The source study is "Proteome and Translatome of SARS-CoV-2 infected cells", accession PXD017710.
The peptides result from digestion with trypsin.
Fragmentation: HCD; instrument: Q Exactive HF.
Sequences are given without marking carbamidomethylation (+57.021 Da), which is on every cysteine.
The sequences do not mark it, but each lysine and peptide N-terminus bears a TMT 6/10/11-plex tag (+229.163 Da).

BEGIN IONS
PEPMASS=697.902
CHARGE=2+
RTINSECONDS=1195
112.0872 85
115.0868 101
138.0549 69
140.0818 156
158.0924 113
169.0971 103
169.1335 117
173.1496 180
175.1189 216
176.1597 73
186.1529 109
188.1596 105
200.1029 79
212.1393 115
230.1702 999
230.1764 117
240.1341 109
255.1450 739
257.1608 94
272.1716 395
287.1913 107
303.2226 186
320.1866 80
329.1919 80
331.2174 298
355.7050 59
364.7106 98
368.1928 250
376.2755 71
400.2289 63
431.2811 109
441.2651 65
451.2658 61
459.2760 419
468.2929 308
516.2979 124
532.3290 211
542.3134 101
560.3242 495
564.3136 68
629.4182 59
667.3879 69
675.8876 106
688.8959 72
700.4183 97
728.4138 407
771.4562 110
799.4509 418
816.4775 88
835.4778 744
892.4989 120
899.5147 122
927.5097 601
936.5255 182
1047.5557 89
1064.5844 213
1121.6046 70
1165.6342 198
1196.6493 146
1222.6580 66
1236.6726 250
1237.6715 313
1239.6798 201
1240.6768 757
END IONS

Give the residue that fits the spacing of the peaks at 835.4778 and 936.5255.
The separation is 101.0477, consistent with threonine (T) at residue mass 101.0477.

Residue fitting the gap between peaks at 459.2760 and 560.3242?
Gap of 101.0482 observed, consistent with residue mass 101.0477 for threonine (T).

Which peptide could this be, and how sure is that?
* TQTPAAQPVPR | firm, 99%

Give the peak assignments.
- 175.1189: y1
- 272.1716: y2
- 468.2929: y4
- 667.3879: y6
- 835.4778: y8
- 936.5255: y9
- 1064.5844: y10
- 331.2174: b1
- 459.2760: b2
- 560.3242: b3
- 728.4138: b5
- 799.4509: b6
- 927.5097: b7
- 158.0924: y1-17
- 255.1450: y2-17
- 451.2658: y4-17
- 1047.5557: y10-17
- 441.2651: b2-18
- 542.3134: b3-18
- 303.2226: a1
- 431.2811: a2
- 532.3290: a3
- 700.4183: a5
- 771.4562: a6
- 899.5147: a7
- 688.8959: prec-18(2+)
- 169.0971: int(PA)
- 200.1029: int(AQ)
- 240.1341: int(PAA)
- 368.1928: int(PAAQ)
- 564.3136: int(PAAQPV)
- 112.0872: immonium R-17
- 230.1702: intact tag